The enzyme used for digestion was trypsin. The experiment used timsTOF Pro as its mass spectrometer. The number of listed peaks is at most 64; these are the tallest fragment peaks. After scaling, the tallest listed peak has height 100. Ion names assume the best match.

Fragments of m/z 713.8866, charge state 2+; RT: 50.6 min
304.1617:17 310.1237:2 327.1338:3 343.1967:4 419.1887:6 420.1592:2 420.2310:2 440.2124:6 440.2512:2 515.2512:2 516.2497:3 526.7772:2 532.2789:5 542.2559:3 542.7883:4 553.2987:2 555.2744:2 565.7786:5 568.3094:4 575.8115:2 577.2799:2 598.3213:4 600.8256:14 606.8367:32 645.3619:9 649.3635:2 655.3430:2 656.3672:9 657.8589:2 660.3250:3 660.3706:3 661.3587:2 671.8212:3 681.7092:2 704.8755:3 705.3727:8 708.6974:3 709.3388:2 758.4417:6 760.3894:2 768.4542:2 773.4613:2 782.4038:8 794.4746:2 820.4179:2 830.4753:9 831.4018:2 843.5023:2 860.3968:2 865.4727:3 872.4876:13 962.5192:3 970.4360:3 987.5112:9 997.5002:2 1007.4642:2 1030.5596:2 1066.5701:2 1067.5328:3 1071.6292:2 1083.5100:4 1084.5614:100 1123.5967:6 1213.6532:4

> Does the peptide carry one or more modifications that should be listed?
None to report.

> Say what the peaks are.
* 304.1617 = y2
* 343.1967 = b3
* 419.1887 = y3
* 440.2124 = int. PDNI
* 440.2512 = b4
* 515.2512 = y4-NH3
* 532.2789 = y4
* 542.7883 = y9++
* 553.2987 = b10-H2O++
* 555.2744 = b5
* 598.3213 = y10-NH3++
* 606.8367 = y10++
* 645.3619 = y5
* 656.3672 = y11++
* 704.8755 = p-H2O++
* 705.3727 = p-NH3++
* 758.4417 = y6
* 782.4038 = b7
* 872.4876 = y7
* 987.5112 = y8
* 1066.5701 = y9-H2O
* 1067.5328 = y9-NH3
* 1084.5614 = y9
* 1123.5967 = b10

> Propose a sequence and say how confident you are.
  DVKPDNILLDER, very high